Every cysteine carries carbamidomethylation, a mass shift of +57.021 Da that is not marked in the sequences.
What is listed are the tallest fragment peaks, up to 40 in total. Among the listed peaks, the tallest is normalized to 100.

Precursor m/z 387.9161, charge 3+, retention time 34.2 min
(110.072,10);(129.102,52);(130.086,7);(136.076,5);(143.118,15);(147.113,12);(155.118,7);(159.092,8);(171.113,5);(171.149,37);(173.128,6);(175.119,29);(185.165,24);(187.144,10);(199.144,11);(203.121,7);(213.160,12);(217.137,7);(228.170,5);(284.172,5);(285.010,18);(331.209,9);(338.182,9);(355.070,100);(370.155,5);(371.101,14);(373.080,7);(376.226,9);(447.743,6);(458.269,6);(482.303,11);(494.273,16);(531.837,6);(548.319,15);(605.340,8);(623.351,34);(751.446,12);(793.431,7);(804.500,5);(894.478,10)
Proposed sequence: VVLVKPELHK [0.99]
Formula: C55H96N14O13; Calculated mass: 1160.7281 Da; Precursor mass error: -1.4 ppm; Bond coverage: 6 of 9; Source protein: V-type proton ATPase subunit G (A0A0F7SI51); Position in protein: 104-113; Species: Phaffia rhodozyma; Observed mass: 1160.726 Da
Assigned peaks:
y1	147.113
y2	284.172
y5	623.351
y6	751.446
y6++	376.226
y8++	482.303
y9++	531.837
b2	199.144
y1-H2O	129.102
y1-NH3	130.086
y5-H2O	605.340
a2	171.149
immonium H	110.072

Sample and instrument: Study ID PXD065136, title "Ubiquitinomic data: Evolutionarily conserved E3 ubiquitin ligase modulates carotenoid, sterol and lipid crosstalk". organism=Phaffia rhodozyma. Conditions of this sample: strain: CBS 6938; genotype: wild type; material: cells; time: 12 h culture; extract: K-ε-GG ubiquitin remnant peptide enrichment. Digestion protease: trypsin. Precursors were fragmented using HCD; instrument: Q Exactive HF-X.